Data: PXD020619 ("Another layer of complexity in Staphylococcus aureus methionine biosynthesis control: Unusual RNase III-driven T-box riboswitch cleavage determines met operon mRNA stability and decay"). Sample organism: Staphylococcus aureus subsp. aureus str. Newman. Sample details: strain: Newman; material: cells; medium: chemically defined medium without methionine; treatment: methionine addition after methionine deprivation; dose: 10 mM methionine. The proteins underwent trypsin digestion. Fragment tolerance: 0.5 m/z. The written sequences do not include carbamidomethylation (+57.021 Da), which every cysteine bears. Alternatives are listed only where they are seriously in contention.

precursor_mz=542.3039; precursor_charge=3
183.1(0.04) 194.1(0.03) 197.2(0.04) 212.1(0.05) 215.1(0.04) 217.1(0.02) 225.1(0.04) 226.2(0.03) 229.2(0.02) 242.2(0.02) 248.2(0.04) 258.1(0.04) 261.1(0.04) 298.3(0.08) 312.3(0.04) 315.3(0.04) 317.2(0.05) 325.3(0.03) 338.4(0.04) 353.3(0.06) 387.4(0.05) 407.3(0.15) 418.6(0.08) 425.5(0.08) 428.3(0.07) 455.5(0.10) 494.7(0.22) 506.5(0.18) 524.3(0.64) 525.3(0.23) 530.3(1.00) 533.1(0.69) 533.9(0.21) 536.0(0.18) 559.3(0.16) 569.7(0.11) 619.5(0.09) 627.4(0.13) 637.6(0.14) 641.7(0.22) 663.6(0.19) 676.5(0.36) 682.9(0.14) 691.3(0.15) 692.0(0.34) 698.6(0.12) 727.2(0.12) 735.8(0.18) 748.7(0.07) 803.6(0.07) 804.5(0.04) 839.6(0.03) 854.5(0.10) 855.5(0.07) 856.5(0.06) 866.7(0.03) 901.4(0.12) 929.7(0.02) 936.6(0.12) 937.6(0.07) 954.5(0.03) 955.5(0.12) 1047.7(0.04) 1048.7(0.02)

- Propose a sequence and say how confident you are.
  ELEK(+8)EGQQDK(+8)VIGK(+8), 0.99

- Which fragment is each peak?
  533.1 → b9(2+)
524.3 → b9-H2O(2+)
676.5 → b6-H2O
692.0 → y12(2+)
494.7 → y9(2+)
735.8 → b13(2+)
559.3 → y10(2+)
407.3 → y4-NH3
682.9 → y12-H2O(2+)
627.4 → y11(2+)
698.6 → b12-H2O(2+)
418.6 → y11(3+)
803.6 → y7
212.1 → y2
225.1 → b2-H2O
338.4 → y6(2+)
215.1 → a2
325.3 → y3
194.1 → y2-H2O

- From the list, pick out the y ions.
  y2, y3, y6, y7, y9, y10, y11 and y12.

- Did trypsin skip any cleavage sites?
  No missed cleavages.